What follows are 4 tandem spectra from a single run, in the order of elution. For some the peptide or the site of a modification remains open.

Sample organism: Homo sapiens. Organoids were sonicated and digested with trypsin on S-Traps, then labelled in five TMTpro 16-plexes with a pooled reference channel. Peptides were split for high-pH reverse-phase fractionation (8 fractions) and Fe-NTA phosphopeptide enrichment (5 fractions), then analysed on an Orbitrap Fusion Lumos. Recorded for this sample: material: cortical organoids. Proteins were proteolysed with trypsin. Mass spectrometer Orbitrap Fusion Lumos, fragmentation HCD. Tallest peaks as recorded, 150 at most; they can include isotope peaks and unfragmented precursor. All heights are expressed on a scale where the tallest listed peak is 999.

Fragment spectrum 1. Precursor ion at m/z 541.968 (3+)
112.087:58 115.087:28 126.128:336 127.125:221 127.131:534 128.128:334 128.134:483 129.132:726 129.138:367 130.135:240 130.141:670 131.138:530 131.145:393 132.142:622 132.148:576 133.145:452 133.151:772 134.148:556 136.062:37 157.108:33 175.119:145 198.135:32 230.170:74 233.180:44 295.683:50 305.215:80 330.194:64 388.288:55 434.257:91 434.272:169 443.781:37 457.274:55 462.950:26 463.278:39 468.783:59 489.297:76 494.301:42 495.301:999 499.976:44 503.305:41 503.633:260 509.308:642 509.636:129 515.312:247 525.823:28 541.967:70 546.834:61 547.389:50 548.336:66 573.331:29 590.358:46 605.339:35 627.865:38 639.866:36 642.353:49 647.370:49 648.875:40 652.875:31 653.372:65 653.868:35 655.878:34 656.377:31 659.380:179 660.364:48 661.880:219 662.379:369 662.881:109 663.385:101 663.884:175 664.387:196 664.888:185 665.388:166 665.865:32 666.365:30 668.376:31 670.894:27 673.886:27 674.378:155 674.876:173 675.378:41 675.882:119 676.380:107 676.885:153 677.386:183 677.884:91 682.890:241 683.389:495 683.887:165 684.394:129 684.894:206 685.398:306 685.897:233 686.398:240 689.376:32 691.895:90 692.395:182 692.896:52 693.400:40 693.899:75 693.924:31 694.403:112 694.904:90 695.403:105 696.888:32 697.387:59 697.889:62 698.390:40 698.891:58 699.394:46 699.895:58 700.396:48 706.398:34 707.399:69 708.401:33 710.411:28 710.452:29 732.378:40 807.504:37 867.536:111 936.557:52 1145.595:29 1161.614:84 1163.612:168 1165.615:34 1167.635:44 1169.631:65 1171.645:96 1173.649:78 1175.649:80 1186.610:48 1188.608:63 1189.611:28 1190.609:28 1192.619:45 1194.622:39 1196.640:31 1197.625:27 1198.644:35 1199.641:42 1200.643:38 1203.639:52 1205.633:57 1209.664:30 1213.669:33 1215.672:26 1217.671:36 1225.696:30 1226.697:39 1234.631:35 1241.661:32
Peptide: [TMTpro]-ERS[Phospho]PYK[TMTpro]R - 99%
Chemical formula: C56[13C]14H117N16[15N]4O21P
Backbone bonds with an ion: 4 of 6
Species: Homo sapiens
Marked peaks: 112.087 is imm. R-NH3, 126.128 is tag reporter, 127.125 is tag reporter, 127.131 is tag reporter, 128.128 is tag reporter, 128.134 is tag reporter, 129.132 is tag reporter, 129.138 is tag reporter, 130.135 is tag reporter, 130.141 is tag reporter, 131.138 is tag reporter, 131.145 is tag reporter, 132.142 is tag reporter, 132.148 is tag reporter, 133.145 is tag reporter, 133.151 is tag reporter, 134.148 is tag reporter, 157.108 is y1-H2O, 175.119 is y1, 295.683 is b2 2+, 305.215 is whole tag, 330.194 is b3-H3PO4 2+, 434.257 is b1, 434.272 is y4 2+, 468.783 is y5-H3PO4 2+, 509.308 is p-H3PO4 3+, 541.967 is p 3+, 546.834 is y6-H3PO4 2+, 573.331 is b2-NH3, 590.358 is b2, 659.380 is b3-H3PO4, 867.536 is y4, 936.557 is y5-H3PO4

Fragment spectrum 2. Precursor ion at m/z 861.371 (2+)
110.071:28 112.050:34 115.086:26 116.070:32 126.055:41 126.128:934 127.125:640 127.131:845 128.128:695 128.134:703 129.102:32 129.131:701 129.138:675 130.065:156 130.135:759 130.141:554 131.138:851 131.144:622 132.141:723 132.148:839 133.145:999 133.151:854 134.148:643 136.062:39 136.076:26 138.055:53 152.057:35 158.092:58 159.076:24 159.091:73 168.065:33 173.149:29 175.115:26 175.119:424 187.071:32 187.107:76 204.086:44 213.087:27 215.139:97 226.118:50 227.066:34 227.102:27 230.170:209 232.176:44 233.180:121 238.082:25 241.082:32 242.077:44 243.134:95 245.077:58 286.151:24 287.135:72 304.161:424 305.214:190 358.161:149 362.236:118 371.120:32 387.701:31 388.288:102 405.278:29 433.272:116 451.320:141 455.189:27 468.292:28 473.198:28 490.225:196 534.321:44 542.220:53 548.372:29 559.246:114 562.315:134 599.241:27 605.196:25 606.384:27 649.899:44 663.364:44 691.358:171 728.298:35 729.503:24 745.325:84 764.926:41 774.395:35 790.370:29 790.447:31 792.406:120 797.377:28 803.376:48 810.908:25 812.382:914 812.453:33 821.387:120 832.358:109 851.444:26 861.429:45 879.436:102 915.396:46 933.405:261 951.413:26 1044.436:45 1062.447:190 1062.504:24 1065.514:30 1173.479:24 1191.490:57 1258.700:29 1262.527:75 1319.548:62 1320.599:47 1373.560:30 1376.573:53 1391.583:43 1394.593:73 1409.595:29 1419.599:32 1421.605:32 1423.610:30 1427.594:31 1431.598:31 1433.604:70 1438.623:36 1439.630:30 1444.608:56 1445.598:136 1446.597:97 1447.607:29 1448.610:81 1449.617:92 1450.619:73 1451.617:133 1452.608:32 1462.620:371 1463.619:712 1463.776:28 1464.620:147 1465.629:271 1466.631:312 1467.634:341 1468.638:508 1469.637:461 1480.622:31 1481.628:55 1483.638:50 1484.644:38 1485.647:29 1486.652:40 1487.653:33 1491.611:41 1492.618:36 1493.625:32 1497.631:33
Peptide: [TMTpro]-GAEETSWS[Phospho]GEER - 99%
Chemical formula: C62[13C]7H106N17[15N]2O30P
Backbone bonds with an ion: 10 of 11
Species: Homo sapiens
Marked peaks: 126.128 is tag reporter, 127.125 is tag reporter, 127.131 is tag reporter, 128.128 is tag reporter, 128.134 is tag reporter, 129.131 is tag reporter, 129.138 is tag reporter, 130.135 is tag reporter, 130.141 is tag reporter, 131.138 is tag reporter, 131.144 is tag reporter, 132.141 is tag reporter, 132.148 is tag reporter, 133.145 is tag reporter, 133.151 is tag reporter, 134.148 is tag reporter, 158.092 is y1-NH3, 159.091 is imm. W, 175.119 is y1, 286.151 is y2-H2O, 287.135 is y2-NH3, 304.161 is y2, 305.214 is whole tag, 362.236 is b1, 405.278 is a2, 433.272 is b2, 473.198 is y4-NH3, 490.225 is y4, 534.321 is a3, 559.246 is y5-H3PO4, 562.315 is b3, 663.364 is a4, 691.358 is b4, 745.325 is y6-H3PO4, 774.395 is b5-H2O, 792.406 is b5, 812.382 is p-H3PO4 2+, 832.358 is y7-H3PO4, 851.444 is a6, 879.436 is b6, 933.405 is y8-H3PO4, 1062.447 is y9-H3PO4, 1065.514 is b7, 1191.490 is y10-H3PO4, 1262.527 is y11-H3PO4, 1320.599 is b10-H3PO4

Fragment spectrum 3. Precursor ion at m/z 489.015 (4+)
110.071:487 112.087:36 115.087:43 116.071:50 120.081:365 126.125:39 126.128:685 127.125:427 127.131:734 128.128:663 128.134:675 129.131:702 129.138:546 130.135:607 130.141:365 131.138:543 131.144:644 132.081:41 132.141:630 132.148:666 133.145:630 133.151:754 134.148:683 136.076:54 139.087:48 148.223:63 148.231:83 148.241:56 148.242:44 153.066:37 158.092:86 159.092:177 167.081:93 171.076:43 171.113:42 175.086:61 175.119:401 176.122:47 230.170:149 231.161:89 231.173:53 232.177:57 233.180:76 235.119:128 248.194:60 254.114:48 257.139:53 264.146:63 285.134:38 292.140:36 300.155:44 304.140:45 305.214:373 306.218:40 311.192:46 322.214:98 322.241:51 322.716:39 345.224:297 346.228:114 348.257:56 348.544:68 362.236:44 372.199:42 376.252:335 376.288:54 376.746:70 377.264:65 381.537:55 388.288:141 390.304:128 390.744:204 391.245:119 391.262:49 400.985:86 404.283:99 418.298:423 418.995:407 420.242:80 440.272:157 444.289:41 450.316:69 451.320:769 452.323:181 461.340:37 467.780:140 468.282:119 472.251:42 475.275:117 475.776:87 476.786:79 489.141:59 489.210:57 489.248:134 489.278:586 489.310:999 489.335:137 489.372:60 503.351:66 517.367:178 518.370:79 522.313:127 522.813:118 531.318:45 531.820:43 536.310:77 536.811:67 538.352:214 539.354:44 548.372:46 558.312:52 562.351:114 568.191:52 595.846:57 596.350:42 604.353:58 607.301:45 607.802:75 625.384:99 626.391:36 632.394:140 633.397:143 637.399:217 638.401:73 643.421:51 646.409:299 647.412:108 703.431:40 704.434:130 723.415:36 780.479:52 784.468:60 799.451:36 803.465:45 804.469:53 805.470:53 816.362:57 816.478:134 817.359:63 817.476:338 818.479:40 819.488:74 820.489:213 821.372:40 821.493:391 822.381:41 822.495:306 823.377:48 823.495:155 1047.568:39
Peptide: [TMTpro]-LVEPHS[Phospho]PSPSSK[TMTpro] - 80%
Marked peaks: 110.071 is imm. H, 126.125 is tag reporter, 126.128 is tag reporter, 127.125 is tag reporter, 127.131 is tag reporter, 128.128 is tag reporter, 128.134 is tag reporter, 129.131 is tag reporter, 129.138 is tag reporter, 130.135 is tag reporter, 130.141 is tag reporter, 131.138 is tag reporter, 131.144 is tag reporter, 132.141 is tag reporter, 132.148 is tag reporter, 133.145 is tag reporter, 133.151 is tag reporter, 134.148 is tag reporter, 305.214 is whole tag, 306.218 is whole tag M+1, 390.304 is a1, 418.298 is b1, 451.320 is y1, 452.323 is y1 M+1, 475.275 is b6-H3PO4 2+, 475.776 is b6-H3PO4 2+ M+1, 517.367 is b2, 518.370 is b2 M+1, 538.352 is y2, 539.354 is y2 M+1, 607.301 is b8-H2O 2+, 625.384 is y3, 626.391 is y3 M+1, 646.409 is b3, 647.412 is b3 M+1

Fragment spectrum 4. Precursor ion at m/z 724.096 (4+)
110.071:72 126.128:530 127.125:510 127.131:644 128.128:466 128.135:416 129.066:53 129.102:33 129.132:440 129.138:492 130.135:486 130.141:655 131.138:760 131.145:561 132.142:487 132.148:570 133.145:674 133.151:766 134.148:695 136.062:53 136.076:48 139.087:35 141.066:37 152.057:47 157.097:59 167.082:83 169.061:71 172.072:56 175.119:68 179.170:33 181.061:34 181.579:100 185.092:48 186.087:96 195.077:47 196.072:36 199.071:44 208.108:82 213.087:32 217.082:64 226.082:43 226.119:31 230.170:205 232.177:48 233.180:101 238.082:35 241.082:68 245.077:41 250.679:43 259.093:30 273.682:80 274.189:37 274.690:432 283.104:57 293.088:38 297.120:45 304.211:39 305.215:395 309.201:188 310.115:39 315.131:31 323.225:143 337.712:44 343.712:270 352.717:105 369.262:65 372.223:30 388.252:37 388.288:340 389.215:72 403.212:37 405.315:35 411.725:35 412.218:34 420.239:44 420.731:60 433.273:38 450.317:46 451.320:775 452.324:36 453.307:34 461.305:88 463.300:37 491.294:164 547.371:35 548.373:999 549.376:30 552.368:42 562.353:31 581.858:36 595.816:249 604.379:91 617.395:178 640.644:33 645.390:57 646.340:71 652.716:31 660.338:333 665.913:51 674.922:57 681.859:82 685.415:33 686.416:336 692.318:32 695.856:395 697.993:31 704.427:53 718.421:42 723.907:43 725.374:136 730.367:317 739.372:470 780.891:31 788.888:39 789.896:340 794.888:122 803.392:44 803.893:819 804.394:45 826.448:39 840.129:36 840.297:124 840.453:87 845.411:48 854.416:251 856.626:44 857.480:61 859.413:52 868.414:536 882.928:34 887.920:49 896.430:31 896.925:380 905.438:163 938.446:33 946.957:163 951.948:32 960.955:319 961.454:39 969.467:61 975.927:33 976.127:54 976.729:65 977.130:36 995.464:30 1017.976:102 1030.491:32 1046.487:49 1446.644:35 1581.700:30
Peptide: [TMTpro]-WLNSGRGDEASEEGQNGSS[Phospho]PK[TMTpro] - 99%
Chemical formula: C105[13C]14H188N31[15N]4O46P
Backbone bonds with an ion: 15 of 20
Species: Homo sapiens
Marked peaks: 126.128 is tag reporter, 127.125 is tag reporter, 127.131 is tag reporter, 128.128 is tag reporter, 128.135 is tag reporter, 129.132 is tag reporter, 129.138 is tag reporter, 130.135 is tag reporter, 130.141 is tag reporter, 131.138 is tag reporter, 131.145 is tag reporter, 132.142 is tag reporter, 132.148 is tag reporter, 133.145 is tag reporter, 133.151 is tag reporter, 134.148 is tag reporter, 172.072 is int(NG), 186.087 is int(GQ), 199.071 is int(SE-H2O), 217.082 is int(SE), 241.082 is int(EE-H2O), 245.077 is int(DE), 259.093 is int(EE), 274.690 is y2 2+, 297.120 is int(EGQ-H2O), 305.215 is whole tag, 309.201 is y3-H3PO4 2+, 315.131 is int(EGQ), 352.717 is y4-H3PO4 2+, 451.320 is y1, 452.324 is y1 M+1, 463.300 is a1, 491.294 is b1, 548.373 is y2, 549.376 is y2 M+1, 595.816 is b8 2+, 604.379 is b2, 617.395 is y3-H3PO4, 660.338 is b9 2+, 695.856 is b10 2+, 704.427 is y4-H3PO4, 718.421 is b3, 730.367 is b11-H2O 2+, 739.372 is b11 2+, 794.888 is b12-H2O 2+, 803.392 is y13-H3PO4 2+, 803.893 is b12 2+, 804.394 is b12 2+ M+1, 868.414 is b13 2+, 887.920 is b14-H2O 2+, 896.925 is b14 2+, 951.948 is b15-H2O 2+, 960.955 is b15 2+, 961.454 is b15 2+ M+1, 1017.976 is b16 2+, 1046.487 is b17 2+